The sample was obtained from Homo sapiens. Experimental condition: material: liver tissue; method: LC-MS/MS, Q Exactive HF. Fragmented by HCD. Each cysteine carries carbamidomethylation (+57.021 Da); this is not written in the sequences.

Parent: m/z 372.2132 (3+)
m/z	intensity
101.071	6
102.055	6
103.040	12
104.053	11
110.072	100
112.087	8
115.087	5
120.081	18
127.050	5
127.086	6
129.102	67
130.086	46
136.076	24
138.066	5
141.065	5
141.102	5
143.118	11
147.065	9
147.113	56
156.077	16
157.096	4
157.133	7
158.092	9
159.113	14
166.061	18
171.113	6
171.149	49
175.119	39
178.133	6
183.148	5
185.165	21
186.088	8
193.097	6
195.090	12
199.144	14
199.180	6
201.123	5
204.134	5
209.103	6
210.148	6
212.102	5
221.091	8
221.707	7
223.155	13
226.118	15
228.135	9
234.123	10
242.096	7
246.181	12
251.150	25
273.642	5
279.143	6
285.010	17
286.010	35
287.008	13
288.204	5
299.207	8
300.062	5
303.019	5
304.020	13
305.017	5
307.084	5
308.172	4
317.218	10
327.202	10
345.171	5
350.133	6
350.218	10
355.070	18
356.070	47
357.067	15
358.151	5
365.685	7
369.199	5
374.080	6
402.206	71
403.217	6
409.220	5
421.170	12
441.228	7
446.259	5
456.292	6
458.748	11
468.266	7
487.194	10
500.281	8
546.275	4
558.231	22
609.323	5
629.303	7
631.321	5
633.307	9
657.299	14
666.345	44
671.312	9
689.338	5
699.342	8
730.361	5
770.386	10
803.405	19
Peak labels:
ion	m/z
y1	147.113
y2	246.181
y3	317.218
y3²⁺	159.113
y4	446.259
y5	609.323
y6	666.345
y7	803.405
y7²⁺	402.206
y8²⁺	458.748
b2	199.144
y1-H2O	129.102
y1-NH3	130.086
y3-H2O	299.207
a2	171.149
LHG internal	308.172
GYE internal	350.133
VLH internal	350.218
HGY internal	358.151
GYEA internal	421.170
HGYE internal	487.194
immonium E	102.055
immonium H	110.072
immonium Y	136.076
Best match: VVLHGYEAVK - confident, 99%
PTMs: none | Error: -0.4 ppm | Matched intensity: 45% | Precursor neutral mass: 1113.618 Da | Stretches of unproven order: none